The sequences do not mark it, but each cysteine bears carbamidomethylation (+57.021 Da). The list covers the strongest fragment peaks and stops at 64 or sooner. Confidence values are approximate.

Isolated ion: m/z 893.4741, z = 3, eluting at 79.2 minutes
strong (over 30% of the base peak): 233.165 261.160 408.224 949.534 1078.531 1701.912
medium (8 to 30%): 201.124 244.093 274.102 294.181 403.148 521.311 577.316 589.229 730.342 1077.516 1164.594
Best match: FLSGEEWKPGALDDALSDILINFK, probability 0.90
Modified residues: none | Calculated mass: 2677.3639 Da | Error: +13.6 ppm | Bonds covered: 6 of 23 | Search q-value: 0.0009 | Protein match: Chloride channel CLIC-like protein 1 (Clcc1, Q99LI2) | Position in protein: 140-163 | Observed mass: 2677.400 Da | Stretches of unproven order: F1-L2, S3-K8, P9-L16, S17-L20, F23-K24
Matched peaks:
* 294.18 = y2
* 408.22 = y3
* 521.31 = y4
* 949.53 = y8
* 1701.91 = y16
* 261.16 = b2
* 233.17 = a2
* 201.12 = int. LS
* 274.10 = int. SGE
* 403.15 = int. SGEE

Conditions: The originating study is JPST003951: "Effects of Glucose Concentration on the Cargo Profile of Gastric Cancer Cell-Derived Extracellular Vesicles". Derived from Mus musculus. Sample conditions: strain: GAN-KP gastric cancer cells; material: extracellular vesicles from conditioned medium. Digestion: trypsin. Instrument of acquisition: Q Exactive.